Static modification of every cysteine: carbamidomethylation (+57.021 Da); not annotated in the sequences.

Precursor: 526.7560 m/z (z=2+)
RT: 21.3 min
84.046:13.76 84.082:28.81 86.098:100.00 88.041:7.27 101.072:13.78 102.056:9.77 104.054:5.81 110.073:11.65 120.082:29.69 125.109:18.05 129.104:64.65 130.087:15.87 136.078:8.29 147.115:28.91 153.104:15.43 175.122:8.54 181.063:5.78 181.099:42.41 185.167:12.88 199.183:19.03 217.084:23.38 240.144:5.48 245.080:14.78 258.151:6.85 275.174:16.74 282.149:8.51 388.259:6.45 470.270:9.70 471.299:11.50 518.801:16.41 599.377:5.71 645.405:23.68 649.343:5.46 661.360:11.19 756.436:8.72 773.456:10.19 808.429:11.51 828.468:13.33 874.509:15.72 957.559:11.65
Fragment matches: 84.046: Imm-E-H2O, 84.082: Imm-K-NH3, 86.098: Imm-L/I, 88.041: a(1), 101.072: Imm-Q, 102.056: Imm-E, 120.082: Imm-F, 129.104: y(1)-H2O, 130.087: y(1)-NH3, 147.115: y(1), 217.084: a(2), 245.080: b(2), 661.360: y(6), 808.429: y(7)
Rank 1: DEFGEQLSK
Match confidence: 50%

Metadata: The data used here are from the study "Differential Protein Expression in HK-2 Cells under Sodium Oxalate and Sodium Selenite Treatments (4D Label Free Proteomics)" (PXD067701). The sample originates from Homo sapiens. Human proximal tubular HK-2 cells were exposed to sodium oxalate (with sodium selenite also studied) to investigate oxalate-induced injury and ferroptosis by label-free proteomics. These runs hold untreated HK-2 cells and sodium oxalate-treated cells, three replicates each. The enzyme used for digestion was trypsin. Which instrument and fragmentation? Q Exactive and HCD.